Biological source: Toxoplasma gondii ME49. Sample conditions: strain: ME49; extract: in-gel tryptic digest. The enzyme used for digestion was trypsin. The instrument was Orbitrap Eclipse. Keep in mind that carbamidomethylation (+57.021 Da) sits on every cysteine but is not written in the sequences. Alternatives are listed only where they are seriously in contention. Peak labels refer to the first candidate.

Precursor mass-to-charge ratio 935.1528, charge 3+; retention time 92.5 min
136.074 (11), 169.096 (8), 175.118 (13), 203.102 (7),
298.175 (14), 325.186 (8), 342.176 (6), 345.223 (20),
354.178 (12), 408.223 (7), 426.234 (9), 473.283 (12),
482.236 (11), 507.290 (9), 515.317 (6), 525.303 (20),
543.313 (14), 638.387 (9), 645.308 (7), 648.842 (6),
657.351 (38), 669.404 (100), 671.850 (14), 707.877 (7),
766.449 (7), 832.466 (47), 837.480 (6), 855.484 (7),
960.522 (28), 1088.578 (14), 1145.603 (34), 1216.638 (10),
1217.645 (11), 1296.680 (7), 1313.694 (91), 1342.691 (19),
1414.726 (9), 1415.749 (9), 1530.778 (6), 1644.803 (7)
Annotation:
175.12 → y1 +R
345.22 → y3 +GL
473.28 → y4 +Q
669.40 → y6 +PV
832.47 → y7 +Y
960.52 → y8 +Q
1088.58 → y9 +Q
1145.60 → y10 +G
1216.64 → y11 +A
1313.69 → y12 +P
657.35 → y12++
1414.73 → y13 +T
707.88 → y13++
203.10 → b2 +TT
543.31 → b6
855.48 → b10
408.22 → y7-NH3++
1296.68 → y12-NH3
648.84 → y12-NH3++
1342.69 → y27-H2O++
298.18 → b3-H2O
426.23 → b5-H2O
525.30 → b6-H2O
638.39 → b7-H2O
766.45 → b9-H2O
837.48 → b10-H2O
515.32 → a6
169.10 → internal PA
325.19 → internal PVQ
354.18 → internal PAGQ
482.24 → internal PAGQQ
136.07 → imm Y
1217.65 → y11 isotope
Top candidate: TTIAGVIGAAAAYNDTPAGQQYPVQGLR (prob. 0.99)
Molecular formula: C123H195N35O40 | Monoisotopic mass: 2802.4301 Da | Matched intensity: 91% | Cleavages seen: 14 of 27 | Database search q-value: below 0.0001 | Stretches of unproven order: I3-V6, I7-A10, A11-D15, P23-V24, G26-L27